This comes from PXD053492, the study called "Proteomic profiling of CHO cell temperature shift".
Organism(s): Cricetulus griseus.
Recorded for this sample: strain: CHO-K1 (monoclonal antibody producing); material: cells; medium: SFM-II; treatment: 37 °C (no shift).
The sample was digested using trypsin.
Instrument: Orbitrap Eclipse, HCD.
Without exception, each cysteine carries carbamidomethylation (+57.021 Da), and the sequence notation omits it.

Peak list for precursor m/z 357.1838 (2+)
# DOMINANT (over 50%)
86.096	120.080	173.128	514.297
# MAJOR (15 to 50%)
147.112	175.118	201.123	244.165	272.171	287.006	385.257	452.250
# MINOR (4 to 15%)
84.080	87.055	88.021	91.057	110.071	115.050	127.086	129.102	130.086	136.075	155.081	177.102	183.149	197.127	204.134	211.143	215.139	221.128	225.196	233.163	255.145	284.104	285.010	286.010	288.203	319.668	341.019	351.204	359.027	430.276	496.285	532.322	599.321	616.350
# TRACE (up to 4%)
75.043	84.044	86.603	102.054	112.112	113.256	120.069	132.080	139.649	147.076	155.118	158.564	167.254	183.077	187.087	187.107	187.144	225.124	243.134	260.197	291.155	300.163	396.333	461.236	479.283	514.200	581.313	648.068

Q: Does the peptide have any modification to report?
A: The answer is no.

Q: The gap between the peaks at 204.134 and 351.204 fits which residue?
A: The observed gap, 147.070, agrees with the residue mass of phenylalanine (F), 147.068.

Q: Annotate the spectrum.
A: 147.11 y1 +K, 204.13 y2 +G, 351.20 y3 +F, 452.25 y4 +T, 599.32 y5 +F, 300.16 y5++, 115.05 b2 +GG, 129.10 y1-H2O, 130.09 y1-NH3, 187.11 y2-NH3, 581.31 y5-H2O, 291.16 y5-H2O++, 319.67 y6-H2O++, 87.06 a2, 84.08 immonium K-NH3, 120.08 immonium F

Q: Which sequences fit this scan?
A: GGFTFGK, 0.99

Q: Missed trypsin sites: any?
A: None present.

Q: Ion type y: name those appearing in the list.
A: y1, y2, y3, y4 and y5.

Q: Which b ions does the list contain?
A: b2.

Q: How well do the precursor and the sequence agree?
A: By calculation the m/z is 357.1845, which means an error of -1.9 ppm.